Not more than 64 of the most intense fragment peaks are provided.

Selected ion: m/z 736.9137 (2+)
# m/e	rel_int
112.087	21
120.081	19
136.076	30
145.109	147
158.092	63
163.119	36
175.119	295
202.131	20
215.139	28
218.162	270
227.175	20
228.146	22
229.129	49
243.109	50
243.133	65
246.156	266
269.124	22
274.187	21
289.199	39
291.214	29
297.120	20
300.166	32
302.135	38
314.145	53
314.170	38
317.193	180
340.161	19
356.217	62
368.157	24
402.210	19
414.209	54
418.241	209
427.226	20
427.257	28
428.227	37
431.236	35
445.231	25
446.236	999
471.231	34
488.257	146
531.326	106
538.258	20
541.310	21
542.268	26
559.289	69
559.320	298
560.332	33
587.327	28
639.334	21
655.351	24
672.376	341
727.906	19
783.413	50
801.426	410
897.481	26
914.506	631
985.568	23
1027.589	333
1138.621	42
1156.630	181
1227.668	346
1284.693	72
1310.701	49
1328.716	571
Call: [iTRAQ4plex]-TAEILELAGNAAR
Probability correct: 99%
Competing matches: n/a
Modified residues: an iTRAQ 4-plex tag on the N-terminus
Chemical formula: C60[13C]3H109N18[15N]O21
Mass error: +0.8 ppm
Matched intensity: 85%
Bond coverage: 12 of 12
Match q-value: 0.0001
Labelled peaks: 112.087 immonium R-NH3, 145.109 cleaved tag, 158.092 y1-NH3, 175.119 y1, 215.139 int(EI-CO), 218.162 a1, 227.175 int(IL), 228.146 y2-H2O, 229.129 y2-NH3, 243.109 int(AGN), 243.133 int(EI), 246.156 b1, 289.199 a2, 300.166 y3-NH3, 314.145 int(AGNA), 314.170 int(AEI), 317.193 b2, 356.217 int(EIL), 414.209 y4-NH3, 418.241 a3, 427.257 int(AEIL), 428.227 b3-H2O, 431.236 y4, 446.236 b3, 471.231 y5-NH3, 488.257 y5, 531.326 a4, 541.310 b4-H2O, 542.268 y6-NH3, 559.289 y6, 559.320 b4, 655.351 y7-NH3, 672.376 y7, 727.906 precursor-H2O^2+, 783.413 y8-H2O, 801.426 y8, 897.481 y9-NH3, 914.506 y9, 985.568 b8, 1027.589 y10, 1138.621 b10-H2O, 1156.630 b10, 1227.668 b11

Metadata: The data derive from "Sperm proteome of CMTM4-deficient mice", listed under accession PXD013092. This sample is of Mus musculus origin. The sample: material: sperm; itraq mix: Cmtm4 knockout and wild type. The digesting enzyme was trypsin. The instrument in this experiment was Q Exactive.